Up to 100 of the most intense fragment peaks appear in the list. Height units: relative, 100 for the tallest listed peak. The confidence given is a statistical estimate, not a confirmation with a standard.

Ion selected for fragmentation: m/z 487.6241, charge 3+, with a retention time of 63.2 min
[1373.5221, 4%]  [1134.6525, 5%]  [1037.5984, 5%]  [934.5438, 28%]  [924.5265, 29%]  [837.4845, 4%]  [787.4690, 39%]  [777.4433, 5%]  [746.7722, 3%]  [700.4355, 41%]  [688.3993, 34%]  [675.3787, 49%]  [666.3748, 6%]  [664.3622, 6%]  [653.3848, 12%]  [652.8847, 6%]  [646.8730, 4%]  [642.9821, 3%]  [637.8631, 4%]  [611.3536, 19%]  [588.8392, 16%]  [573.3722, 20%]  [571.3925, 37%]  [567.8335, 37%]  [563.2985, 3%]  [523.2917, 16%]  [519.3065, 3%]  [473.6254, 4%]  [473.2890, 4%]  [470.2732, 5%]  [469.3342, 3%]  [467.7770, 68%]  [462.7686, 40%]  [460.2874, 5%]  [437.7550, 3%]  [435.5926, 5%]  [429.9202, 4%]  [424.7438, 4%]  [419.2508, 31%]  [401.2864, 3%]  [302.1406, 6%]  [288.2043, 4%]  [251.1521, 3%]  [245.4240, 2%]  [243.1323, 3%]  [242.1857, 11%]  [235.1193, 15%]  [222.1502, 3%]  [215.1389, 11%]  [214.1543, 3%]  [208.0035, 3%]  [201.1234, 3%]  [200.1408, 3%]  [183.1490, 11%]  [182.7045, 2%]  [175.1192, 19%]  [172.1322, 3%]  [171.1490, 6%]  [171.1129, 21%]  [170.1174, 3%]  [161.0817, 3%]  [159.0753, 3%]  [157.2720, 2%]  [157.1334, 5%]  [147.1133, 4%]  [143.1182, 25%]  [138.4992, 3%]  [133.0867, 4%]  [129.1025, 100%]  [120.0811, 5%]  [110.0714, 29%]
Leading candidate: (carb)-LKLEPHEGLLLR (secure)
Precursor error: -0.4 ppm | Protein match: Amino acid transporter heavy chain SLC3A2 (SLC3A2, P08195) | Residues: 614-625 | Organism: Homo sapiens
Fragment matches: 110.0714 (imm(H)); 129.1025 (a1); 143.1182 (int GL-CO); 171.1129 (int GL); 175.1192 (y1); 215.1389 (int LE-CO); 235.1193 (int PH); 242.1857 (int KL); 243.1323 (int LE); 288.2043 (y2); 401.2864 (y3); 419.2508 (y7²⁺); 435.5926 (y11³⁺); 467.7770 (y8²⁺); 523.2917 (y9-H2O²⁺); 571.3925 (y5); 588.8392 (y10²⁺); 652.8847 (y11²⁺); 700.4355 (y6); 934.5438 (y8)

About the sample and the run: This one is from Homo sapiens. Sample conditions: strain: U2OS; treatment: hydroxyurea; time: 2 h; extract: His10-SUMO-2 conjugate purification (denaturing). Proteolysis: trypsin. Peptides were fragmented with HCD.